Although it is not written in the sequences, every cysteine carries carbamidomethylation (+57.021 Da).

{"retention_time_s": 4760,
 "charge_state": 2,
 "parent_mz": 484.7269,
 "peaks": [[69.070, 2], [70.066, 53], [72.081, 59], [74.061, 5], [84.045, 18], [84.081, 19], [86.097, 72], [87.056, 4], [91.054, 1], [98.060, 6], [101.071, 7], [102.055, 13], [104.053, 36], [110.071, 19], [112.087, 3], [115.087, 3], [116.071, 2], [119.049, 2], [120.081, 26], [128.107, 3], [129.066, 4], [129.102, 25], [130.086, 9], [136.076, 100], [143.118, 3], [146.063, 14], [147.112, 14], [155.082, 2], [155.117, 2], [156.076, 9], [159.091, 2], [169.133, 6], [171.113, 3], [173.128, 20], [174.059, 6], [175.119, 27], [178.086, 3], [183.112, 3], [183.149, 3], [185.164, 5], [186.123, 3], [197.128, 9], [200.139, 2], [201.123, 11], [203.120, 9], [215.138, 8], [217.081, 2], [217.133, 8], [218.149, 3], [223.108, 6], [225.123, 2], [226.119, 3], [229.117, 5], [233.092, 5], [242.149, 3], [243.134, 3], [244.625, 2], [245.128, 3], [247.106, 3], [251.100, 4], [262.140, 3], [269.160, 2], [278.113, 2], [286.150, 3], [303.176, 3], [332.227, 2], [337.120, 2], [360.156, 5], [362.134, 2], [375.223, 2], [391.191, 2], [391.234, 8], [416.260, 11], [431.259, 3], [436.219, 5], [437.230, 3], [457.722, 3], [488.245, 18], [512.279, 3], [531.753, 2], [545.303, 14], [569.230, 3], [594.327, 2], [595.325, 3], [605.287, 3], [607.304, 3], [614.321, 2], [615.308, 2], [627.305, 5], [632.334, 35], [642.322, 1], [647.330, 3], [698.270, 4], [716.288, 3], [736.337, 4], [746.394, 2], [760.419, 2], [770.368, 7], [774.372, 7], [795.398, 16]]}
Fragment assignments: [(175.119, "y1"), (303.176, "y2"), (416.260, "y3"), (545.303, "y4"), (632.334, "y5"), (795.398, "y6"), (174.059, "b1"), (337.120, "b2"), (286.150, "y2-NH3"), (614.321, "y5-H2O"), (615.308, "y5-NH3"), (146.063, "a1"), (84.045, "Imm-E-H2O"), (86.097, "Imm-L/I"), (101.071, "Imm-Q"), (102.055, "Imm-E"), (104.053, "Imm-M"), (112.087, "Imm-R-NH3"), (136.076, "Imm-Y")]
Peptide: [Acetyl]-MYSEIQR
Confidence in the match: almost certain
Formula: C41H65N11O14S
Theoretical neutral mass: 967.4433 Da
Precursor mass error: -4.2 ppm
Bond coverage: 6 of 6
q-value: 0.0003
From protein: Actin-associated protein FAM107A (Fam107a, Q78TU8)
Protein positions: 1-7
Organism: Mus musculus

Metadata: Material from Mus musculus was analysed. Conditions of this sample: material: whole brain lysate immunoprecipitate; treatment: anti-Gαo IP, GTPγS; dose: 100 µM nucleotide; extract: gel plug in-gel tryptic digest. The peptides result from digestion with trypsin. Tandem mass spectra were obtained on Q Exactive Plus.